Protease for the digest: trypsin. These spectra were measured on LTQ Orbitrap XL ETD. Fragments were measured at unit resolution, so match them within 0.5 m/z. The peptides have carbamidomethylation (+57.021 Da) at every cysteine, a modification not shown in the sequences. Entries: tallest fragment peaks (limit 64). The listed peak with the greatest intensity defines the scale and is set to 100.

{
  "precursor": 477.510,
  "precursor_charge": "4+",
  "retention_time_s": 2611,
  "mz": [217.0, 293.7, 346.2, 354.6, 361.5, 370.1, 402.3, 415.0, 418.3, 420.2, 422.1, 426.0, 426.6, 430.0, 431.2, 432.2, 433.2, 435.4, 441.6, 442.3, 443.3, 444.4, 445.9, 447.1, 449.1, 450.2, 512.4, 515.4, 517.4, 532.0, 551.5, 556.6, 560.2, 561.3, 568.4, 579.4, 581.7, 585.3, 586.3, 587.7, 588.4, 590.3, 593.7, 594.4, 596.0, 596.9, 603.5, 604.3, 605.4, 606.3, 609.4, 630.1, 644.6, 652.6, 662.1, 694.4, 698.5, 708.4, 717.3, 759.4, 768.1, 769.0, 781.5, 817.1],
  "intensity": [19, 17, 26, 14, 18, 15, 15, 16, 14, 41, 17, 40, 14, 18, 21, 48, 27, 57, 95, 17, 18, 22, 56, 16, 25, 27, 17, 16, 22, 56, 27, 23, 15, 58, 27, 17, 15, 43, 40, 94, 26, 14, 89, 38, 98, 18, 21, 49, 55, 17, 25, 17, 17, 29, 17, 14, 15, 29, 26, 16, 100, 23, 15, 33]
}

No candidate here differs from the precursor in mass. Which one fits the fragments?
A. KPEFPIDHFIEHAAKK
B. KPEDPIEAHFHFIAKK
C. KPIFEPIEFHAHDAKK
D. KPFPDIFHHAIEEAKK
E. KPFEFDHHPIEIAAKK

The answer is D. Match counts for b and y ions: 7 for A, 9 for B, 9 for C, 21 for D and 12 for E.

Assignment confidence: high, 99%
Assignments:
346.2: y3
435.4: b11+++
441.6: y11+++
532.0: y9++
561.3: y14+++
585.3: b5
593.7: y15+++
596.0: b10++
604.3: y5
605.4: y10++
652.6: b11++
662.1: y11++
698.5: b6
717.3: y6 or b12++
768.1: y13++
781.5: b13++
817.1: b14++